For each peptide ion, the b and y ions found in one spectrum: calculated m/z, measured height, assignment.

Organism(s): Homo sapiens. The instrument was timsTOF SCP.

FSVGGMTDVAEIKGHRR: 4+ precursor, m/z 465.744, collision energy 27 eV
331.220 : 74 y2
448.219 : 84 b5
448.265 : 64 y7++
468.279 : 57 y3
483.783 : 100 y8++
525.300 : 63 y4
533.317 : 91 y9++
590.831 : 91 y10++
641.355 : 57 y11++
653.395 : 41 y5
763.896 : 84 y14++
766.479 : 62 y6
966.559 : 66 y8

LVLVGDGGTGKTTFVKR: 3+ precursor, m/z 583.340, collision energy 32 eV
213.160 : 53 b2
303.214 : 52 y2
326.244 : 41 b3
402.282 : 26 y3
519.309 : 72 y9++
549.351 : 29 y4
576.330 : 48 y11++
597.361 : 15 b6
600.335 : 33 b13++
633.844 : 33 y12++
650.398 : 33 y5
654.382 : 25 b7
662.354 : 52 y13++
711.889 : 45 y14++
751.446 : 40 y6
768.431 : 100 y15++
787.451 : 28 b16++
869.473 : 15 b10
879.541 : 26 y7
936.562 : 7 y8
1037.610 : 16 y9

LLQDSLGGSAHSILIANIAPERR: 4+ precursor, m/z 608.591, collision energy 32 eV
279.161 : 23 y4++
331.220 : 23 y2
355.234 : 20 b3
460.263 : 24 y3
463.762 : 47 y8++
520.304 : 28 y9++
540.278 : 19 b11++
557.293 : 19 b5
557.315 : 36 y4
576.846 : 36 y10++
628.353 : 17 y5
633.388 : 26 y11++
640.336 : 7 b13++
676.904 : 51 y12++
745.434 : 16 y13++
780.952 : 16 y14++
824.468 : 43 y15++
852.979 : 15 y16++
855.480 : 15 y7
871.452 : 12 b9
881.490 : 100 y17++
926.517 : 12 y8
938.020 : 6 b19++
938.032 : 16 y18++
942.489 : 4 b10
981.548 : 12 y19++
1352.801 : 3 y12